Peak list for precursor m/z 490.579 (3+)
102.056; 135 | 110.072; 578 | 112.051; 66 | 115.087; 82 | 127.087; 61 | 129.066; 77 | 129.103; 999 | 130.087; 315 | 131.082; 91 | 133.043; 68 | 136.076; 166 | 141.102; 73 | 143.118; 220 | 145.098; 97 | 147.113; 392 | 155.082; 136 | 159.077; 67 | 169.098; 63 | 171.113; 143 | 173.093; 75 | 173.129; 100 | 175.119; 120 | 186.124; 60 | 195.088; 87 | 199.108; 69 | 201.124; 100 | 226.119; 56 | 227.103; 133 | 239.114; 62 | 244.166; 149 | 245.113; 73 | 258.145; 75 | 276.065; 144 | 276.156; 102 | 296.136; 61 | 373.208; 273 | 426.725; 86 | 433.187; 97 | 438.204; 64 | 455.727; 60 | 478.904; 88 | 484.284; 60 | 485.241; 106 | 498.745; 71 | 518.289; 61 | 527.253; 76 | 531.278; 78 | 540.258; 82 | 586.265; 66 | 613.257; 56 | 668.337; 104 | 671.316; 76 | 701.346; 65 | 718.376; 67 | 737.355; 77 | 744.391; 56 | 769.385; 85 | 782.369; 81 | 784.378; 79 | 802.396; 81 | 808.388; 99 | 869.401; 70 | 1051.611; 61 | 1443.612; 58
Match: KGLEDSATHGTPEK (prob. 99%)
Mods: none | Share of listed intensity explained: 51% | Source protein: Death associated protein 1b (DAPL1, A0A671YTY3) | Protein positions: 34-47
Fragment annotation: 102.056 (immonium E); 110.072 (immonium H); 129.103 (y1-H2O+); 130.087 (y1-NH3+); 141.102 (b3-H2O++); 147.113 (y1+); 169.098 (b2-NH3+); 186.124 (b2+); 258.145 (y2-H2O+); 276.156 (y2+); 296.136 (int(THG)); 373.208 (y3+); 498.745 (b10++); 531.278 (y5+); 540.258 (b11-H2O++); 586.265 (y11++); 668.337 (y6+); 671.316 (y13++); 701.346 (b7+); 769.385 (y7+); 784.378 (b8-H2O+); 802.396 (b8+)

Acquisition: The analysed material came from Sparus aurata. The sample: material: skin mucus; treatment: hypoxia. Protease for the digest: trypsin. Instrument for these spectra: Q Exactive.